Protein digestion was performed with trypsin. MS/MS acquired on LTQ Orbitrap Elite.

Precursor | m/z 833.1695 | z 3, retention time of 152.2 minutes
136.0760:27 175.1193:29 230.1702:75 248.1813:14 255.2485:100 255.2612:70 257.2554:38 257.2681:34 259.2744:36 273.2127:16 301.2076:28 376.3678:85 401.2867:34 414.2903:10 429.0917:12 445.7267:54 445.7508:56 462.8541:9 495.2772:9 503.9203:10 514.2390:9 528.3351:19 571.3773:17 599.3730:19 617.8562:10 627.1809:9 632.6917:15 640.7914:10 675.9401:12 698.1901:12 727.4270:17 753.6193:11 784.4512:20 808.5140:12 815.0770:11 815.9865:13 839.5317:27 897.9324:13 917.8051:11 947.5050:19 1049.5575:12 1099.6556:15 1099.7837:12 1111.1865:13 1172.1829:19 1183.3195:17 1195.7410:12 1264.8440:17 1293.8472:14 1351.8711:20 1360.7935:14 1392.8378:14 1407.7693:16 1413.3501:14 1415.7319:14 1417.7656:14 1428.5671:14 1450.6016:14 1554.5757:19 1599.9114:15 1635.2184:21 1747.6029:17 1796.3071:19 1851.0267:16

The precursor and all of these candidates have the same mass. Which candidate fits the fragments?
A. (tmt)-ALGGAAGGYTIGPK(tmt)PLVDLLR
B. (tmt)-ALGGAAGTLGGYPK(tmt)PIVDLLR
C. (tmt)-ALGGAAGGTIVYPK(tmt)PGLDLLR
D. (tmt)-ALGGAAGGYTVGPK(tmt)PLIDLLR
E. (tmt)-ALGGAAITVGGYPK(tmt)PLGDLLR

Candidate D. The number of matched b and y ions is 9 for A, 7 for B, 8 for C, 12 for D and 6 for E.

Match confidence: 0.99
Ion assignments: {"136.08": "imm Y", "175.12": "y1", "230.17": "whole tag", "273.21": "a1", "301.21": "b1", "401.29": "y3", "414.29": "b2", "528.34": "b4", "571.38": "a5", "599.37": "b5", "675.94": "y10^2", "727.43": "b7", "784.45": "b8", "839.53": "y7", "947.51": "b9", "1293.85": "y9"}